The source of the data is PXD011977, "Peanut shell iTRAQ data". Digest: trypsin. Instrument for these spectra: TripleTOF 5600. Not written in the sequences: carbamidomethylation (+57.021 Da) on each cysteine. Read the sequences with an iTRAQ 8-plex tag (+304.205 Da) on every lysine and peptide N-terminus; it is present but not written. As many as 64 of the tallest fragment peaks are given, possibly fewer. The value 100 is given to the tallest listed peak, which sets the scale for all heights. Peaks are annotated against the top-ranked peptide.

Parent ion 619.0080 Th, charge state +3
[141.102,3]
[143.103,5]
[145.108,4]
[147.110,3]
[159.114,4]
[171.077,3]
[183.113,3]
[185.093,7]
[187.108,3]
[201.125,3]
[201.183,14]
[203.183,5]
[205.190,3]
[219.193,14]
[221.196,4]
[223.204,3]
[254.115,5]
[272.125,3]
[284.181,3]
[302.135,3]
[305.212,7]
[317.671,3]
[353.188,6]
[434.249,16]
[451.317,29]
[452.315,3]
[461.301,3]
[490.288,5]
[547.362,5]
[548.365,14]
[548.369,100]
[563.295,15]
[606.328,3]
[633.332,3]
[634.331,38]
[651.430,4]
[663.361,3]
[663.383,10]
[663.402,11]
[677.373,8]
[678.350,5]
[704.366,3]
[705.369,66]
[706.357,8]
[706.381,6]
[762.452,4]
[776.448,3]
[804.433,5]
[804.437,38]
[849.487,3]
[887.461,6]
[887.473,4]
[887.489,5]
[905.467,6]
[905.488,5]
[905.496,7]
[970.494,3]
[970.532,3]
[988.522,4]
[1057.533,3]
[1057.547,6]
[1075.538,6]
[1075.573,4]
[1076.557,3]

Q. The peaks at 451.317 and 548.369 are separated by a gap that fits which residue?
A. With a residue mass of 97.053, proline (P) matches the gap of 97.052.

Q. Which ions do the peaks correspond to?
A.
  548.369 y2
  705.369 b4
  634.331 b3
  804.437 b5
  451.317 y1
  434.249 b1
  563.295 b2
  663.402 y3
  677.373 a4
  305.212 whole tag
  905.488 b6
  159.114 SV-CO internal
  988.522 b7-H2O
  762.452 y4
  887.473 b6-H2O
  302.135 SVD internal
  272.125 EAA internal
  187.108 SV internal
  849.487 y5

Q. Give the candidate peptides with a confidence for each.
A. EEAAVTTSVDPK (secure)

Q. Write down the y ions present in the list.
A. y1, y2, y3, y4 and y5.

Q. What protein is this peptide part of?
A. Small ribosomal subunit protein cS22 (Ahy_A08g040312, A0A445BZI1), residues 57 to 68; number of other genes with the same peptide: 1.

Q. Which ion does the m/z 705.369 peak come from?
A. That peak, m/z 705.369, is b4: the first 4 residues (EEAA), charge 1+.